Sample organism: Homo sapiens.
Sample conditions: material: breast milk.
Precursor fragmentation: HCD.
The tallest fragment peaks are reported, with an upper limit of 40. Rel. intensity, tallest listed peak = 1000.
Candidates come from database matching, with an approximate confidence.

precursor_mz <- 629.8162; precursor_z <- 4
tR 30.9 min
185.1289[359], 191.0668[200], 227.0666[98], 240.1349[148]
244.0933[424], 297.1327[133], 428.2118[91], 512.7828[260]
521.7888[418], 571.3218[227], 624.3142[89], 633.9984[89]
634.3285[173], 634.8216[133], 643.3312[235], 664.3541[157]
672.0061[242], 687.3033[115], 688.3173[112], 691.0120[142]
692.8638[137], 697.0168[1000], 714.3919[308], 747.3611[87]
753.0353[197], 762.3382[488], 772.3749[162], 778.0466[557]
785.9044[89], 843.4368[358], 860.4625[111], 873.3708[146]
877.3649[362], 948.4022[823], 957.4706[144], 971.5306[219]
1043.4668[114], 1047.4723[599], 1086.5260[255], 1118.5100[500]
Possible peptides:
  AIQDPRLFAEEKAVADTRDQADG [fairly high, 90%]
Modifications: none | Error: +2.1 ppm | From protein: Polymeric immunoglobulin receptor (PIGR, P01833) | Protein positions: 598-620 | Observed mass: 2515.236 Da | Order taken from the database: A1-I2, Q3-D4, P5-K12, T17-A21, D22-G23
Fragment assignments: 697.0168 = y19³⁺ | 948.4022 = y9 | 1047.4723 = y10 | 778.0466 = y21³⁺ | 1118.5100 = y11 | 762.3382 = y7 | 244.0933 = y3-H2O | 877.3649 = y8 | 185.1289 = b2 | 714.3919 = internal PRLFAE | 191.0668 = y2 | 428.2118 = b4